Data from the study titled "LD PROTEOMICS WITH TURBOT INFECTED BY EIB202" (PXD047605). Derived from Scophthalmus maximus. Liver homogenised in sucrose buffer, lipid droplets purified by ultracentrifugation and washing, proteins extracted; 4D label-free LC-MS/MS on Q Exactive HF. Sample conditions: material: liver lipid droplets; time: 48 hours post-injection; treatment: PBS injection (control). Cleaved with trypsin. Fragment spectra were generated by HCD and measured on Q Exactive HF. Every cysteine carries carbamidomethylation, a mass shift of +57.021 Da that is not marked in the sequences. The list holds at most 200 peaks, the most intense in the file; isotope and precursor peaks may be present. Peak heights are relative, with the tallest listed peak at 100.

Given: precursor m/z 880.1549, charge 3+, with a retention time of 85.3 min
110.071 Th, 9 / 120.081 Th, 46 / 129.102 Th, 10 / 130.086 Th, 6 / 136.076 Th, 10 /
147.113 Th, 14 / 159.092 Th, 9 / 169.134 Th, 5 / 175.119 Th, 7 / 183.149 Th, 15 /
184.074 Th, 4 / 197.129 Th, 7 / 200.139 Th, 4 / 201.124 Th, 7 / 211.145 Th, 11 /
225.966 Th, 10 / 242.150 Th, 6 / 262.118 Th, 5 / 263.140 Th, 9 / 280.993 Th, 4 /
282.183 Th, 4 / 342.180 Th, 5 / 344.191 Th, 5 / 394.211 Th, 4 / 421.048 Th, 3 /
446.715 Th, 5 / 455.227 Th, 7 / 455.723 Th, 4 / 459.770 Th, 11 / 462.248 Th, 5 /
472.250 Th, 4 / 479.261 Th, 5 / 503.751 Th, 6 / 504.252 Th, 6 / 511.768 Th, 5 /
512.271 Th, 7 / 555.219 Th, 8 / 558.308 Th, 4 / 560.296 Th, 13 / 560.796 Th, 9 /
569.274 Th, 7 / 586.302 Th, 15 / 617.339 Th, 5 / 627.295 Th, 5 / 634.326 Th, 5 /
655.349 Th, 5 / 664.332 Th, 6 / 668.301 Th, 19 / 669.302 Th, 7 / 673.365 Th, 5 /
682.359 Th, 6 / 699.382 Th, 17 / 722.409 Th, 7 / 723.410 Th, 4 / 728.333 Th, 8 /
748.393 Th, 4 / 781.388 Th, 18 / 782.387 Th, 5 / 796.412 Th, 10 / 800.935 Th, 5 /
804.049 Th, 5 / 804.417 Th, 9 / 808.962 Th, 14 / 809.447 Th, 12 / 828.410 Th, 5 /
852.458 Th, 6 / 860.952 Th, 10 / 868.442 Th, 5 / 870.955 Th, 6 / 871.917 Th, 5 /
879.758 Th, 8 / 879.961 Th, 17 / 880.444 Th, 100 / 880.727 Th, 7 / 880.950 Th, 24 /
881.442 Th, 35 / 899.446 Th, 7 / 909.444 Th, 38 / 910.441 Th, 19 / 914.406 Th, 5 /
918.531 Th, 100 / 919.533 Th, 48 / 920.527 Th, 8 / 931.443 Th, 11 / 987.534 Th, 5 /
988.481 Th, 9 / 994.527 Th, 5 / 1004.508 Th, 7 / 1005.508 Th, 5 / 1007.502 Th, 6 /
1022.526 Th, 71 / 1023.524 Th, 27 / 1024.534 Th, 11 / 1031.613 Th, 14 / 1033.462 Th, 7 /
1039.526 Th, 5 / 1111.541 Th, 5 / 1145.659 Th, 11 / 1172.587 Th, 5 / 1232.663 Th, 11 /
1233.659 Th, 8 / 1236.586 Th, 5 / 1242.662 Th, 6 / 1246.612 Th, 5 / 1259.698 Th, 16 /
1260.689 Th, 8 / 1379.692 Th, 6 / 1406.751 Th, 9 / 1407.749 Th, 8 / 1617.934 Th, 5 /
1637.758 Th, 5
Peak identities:
147.113: y1 +K
462.248: y4 +ESV
722.409: y6 +FL
918.531: y8 +PV
459.770: y8++
1031.613: y9 +L
1145.659: y10 +N
1259.698: y11 +N
1406.751: y12 +F
808.962: y14++ +PL
555.219: b5
668.301: b6 +I
781.388: b7 +I
909.444: b8 +Q
455.227: b8++
1022.526: b9 +I
511.768: b9++
560.296: b10++ +P
1232.663: b11 +L
804.417: b14++ +FNN
860.952: b15++ +L
129.102: y1-H2O
130.086: y1-NH3
558.308: y5-NH3
1242.662: y11-NH3
446.715: b8-NH3++
1004.508: b9-H2O
994.527: a9
169.134: int(PV-CO)
183.149: int(IP-CO)
197.129: int(PV)
211.145: int(IP)
242.150: int(IQ)
262.118: int(FN)
342.180: int(NNL)
586.302: int(PLFNN)
699.382: int(PLFNNL)
110.071: H immonium
120.081: F immonium
560.796: b10++ 13C
669.302: b6 13C
723.410: y6 13C
782.387: b7 13C
910.441: b8 13C
919.533: y8 13C
1005.508: b9-H2O 13C
1023.524: b9 13C
1024.534: b9 13C2
1233.659: b11 13C
1407.749: y12 13C
First choice: NTDSHIIQIPLFNNLPVFLESVK
Posterior probability: 90%
Next best: nothing close
Mods: none
Formula: C122H192N30O35
Precursor mass error: +9.9 ppm
Bonds covered: 14 of 22
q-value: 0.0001
Neutral mass: 2637.443 Da